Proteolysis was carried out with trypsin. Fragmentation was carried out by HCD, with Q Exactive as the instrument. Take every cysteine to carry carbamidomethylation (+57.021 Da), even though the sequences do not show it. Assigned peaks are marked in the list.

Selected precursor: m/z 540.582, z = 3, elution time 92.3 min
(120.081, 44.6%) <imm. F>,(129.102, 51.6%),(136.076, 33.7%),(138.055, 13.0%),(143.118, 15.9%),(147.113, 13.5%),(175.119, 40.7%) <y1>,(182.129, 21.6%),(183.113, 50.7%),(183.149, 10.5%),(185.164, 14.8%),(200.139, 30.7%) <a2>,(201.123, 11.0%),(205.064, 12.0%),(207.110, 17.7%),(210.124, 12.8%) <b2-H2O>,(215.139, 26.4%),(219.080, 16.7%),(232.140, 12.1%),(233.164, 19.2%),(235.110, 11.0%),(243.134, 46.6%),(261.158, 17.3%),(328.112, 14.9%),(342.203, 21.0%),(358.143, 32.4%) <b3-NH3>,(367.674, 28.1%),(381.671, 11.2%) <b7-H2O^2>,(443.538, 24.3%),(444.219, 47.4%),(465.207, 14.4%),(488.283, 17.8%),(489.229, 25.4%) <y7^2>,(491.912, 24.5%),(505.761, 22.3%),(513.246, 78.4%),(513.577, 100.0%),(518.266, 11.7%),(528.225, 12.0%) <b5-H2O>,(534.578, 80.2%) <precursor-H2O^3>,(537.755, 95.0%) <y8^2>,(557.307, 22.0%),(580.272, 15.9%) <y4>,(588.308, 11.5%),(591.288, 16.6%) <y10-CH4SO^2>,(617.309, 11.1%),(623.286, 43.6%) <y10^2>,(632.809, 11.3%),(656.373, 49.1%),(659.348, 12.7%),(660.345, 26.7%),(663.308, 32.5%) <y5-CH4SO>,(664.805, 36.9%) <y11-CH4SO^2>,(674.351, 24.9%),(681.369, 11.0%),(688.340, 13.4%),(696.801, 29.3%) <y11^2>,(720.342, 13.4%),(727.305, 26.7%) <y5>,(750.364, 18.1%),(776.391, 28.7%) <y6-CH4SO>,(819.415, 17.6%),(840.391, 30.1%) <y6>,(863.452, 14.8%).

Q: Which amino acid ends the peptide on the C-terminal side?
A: Arginine, R.

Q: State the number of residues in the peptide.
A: The peptide has 13 residues.

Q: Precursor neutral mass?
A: 1618.724 Da. Working: subtract the proton mass 1.00728 from the m/z, then multiply by 3.

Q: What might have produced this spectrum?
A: QVM(ox)GNPHLM(ox)EFER, confident, 99%

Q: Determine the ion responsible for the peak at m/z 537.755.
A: For m/z 537.755, the assignment is y8^2: the last 8 residues (PHLMEFER), charge 2+.

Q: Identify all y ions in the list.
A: y1, y4, y5, y6, y7, y8, y10 and y11.

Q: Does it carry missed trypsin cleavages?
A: No, none.